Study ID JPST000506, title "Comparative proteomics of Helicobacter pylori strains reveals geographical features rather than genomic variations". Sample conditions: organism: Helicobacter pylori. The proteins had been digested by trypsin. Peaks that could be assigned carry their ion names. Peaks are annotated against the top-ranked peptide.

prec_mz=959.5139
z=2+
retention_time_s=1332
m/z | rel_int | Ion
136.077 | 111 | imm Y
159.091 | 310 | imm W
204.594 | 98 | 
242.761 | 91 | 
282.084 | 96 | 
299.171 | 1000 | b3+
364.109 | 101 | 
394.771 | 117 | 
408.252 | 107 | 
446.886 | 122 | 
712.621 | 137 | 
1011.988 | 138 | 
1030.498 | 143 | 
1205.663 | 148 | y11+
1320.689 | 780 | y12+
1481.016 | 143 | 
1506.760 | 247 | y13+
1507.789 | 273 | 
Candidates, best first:
* NALLWDLQNGLSALYAR: 0.90
PTMs: none
Mass error: +1.3 ppm
Share of listed intensity explained: 62%
Backbone bonds with an ion: 4 of 16
Observed mass: 1917.013 Da
Order taken from the database: N1-L3, L7-R17